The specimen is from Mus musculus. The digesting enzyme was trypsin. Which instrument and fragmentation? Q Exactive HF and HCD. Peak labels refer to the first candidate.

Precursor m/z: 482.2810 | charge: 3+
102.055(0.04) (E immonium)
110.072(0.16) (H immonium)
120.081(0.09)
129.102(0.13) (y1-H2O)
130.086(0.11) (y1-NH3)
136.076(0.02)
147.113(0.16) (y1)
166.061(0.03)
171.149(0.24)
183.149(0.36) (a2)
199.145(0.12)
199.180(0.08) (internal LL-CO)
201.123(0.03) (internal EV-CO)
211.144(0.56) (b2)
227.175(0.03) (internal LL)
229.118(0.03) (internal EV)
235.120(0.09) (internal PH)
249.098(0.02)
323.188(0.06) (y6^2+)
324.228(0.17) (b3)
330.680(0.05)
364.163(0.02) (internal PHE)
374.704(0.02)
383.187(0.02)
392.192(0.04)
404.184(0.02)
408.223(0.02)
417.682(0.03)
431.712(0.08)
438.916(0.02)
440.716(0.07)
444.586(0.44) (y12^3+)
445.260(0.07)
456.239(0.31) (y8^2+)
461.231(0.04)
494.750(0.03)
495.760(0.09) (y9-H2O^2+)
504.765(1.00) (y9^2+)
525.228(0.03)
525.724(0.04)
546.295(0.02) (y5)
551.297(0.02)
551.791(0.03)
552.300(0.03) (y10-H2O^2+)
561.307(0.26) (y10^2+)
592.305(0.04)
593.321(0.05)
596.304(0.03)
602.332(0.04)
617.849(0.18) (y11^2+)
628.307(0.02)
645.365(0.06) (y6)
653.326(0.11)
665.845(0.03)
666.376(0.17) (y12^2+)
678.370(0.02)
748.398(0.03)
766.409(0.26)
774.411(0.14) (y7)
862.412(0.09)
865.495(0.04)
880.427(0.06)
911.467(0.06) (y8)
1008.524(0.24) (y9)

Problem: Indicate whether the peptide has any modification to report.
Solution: No, none.

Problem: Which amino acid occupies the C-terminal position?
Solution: It is lysine (K).

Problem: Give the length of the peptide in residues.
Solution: Length: 13 residues.

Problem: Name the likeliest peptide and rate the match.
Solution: LPLLPHEVRGADK - firm, 99%
Probable co-eluting peptide: VVLGTSNFK/2 at m/z 482.78, with b2 199.15, y3 408.22, y5 596.30, y6 653.33, y7 766.41